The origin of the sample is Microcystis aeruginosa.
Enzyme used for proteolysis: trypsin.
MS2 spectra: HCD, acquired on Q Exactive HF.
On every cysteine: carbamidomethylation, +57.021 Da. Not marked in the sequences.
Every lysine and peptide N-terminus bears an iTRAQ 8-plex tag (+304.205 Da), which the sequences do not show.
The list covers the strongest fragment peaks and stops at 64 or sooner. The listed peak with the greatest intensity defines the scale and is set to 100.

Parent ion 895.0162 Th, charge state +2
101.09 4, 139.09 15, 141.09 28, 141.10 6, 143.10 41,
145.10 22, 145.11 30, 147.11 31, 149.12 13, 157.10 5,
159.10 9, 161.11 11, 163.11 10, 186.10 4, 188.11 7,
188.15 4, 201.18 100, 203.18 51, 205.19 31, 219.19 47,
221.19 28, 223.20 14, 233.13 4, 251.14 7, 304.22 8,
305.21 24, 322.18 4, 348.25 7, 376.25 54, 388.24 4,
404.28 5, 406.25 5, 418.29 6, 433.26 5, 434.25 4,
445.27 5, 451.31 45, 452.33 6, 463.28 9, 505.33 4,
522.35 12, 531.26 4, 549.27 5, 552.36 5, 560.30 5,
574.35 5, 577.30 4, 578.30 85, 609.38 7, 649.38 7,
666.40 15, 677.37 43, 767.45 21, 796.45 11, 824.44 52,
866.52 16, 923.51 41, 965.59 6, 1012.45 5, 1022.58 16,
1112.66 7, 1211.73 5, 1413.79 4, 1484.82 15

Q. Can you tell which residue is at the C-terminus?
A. K = lysine.

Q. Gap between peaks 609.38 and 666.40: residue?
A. It works out to 57.02, which fits glycine (G) (residue mass 57.02).

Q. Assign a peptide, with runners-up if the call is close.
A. ASDVFVVTGSAK
ID confidence: 99%

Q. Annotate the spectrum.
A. 305.21 (whole tag) | 348.25 (a1) | 376.25 (b1) | 445.27 (b2-H2O) | 451.31 (y1) | 463.28 (b2) | 505.33 (y2-NH3) | 522.35 (y2) | 560.30 (b3-H2O) | 578.30 (b3) | 609.38 (y3) | 649.38 (y4-NH3) | 666.40 (y4) | 677.37 (b4) | 767.45 (y5) | 796.45 (a5) | 824.44 (b5) | 866.52 (y6) | 923.51 (b6) | 965.59 (y7) | 1022.58 (b7) | 1112.66 (y8) | 1211.73 (y9)

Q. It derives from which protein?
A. SIMPL domain-containing protein (MAE_60140, B0JJY2), residues 41 to 52.